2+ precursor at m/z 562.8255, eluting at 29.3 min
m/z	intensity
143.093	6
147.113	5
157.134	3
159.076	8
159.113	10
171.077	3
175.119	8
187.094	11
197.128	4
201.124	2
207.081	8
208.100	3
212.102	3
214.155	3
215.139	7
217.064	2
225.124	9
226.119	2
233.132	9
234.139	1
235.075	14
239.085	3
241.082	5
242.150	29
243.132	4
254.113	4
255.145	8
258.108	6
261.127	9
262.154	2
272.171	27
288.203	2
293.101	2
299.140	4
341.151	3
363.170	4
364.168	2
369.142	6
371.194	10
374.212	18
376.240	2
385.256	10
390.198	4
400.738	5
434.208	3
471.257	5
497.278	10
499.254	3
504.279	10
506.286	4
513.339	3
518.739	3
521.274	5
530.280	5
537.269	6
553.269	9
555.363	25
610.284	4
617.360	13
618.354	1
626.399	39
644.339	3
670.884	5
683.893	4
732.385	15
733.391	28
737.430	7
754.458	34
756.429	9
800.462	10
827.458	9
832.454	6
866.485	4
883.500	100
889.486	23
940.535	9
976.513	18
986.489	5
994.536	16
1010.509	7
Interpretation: LQEQAGLIPR
Chance of being right: 99%
Monoisotopic mass: 1123.6350 Da; Share of listed intensity explained: 48%; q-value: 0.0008; Precursor neutral mass: 1123.636 Da; Residues the ladder does not order: G6-L7
Explained peaks: 883.500 is y8, 626.399 is y6, 754.458 is y7, 242.150 is b2, 272.171 is y2, 555.363 is y5, 994.536 is y9-NH3, 385.256 is y3, 497.278 is y9-H2O^2, 371.194 is b3, 225.124 is b2-NH3, 255.145 is y2-NH3, 175.119 is y1, 737.430 is y7-NH3, 258.108 is int QE, 471.257 is a4, 506.286 is y9^2, 610.284 is b6-NH3, 499.254 is b4, 214.155 is a2

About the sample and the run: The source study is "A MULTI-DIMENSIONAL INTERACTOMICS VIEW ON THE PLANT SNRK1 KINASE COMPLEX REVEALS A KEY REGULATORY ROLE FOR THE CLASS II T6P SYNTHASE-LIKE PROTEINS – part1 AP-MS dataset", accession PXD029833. In terms of species, the sample is from Arabidopsis thaliana. Protein digestion was performed with trypsin.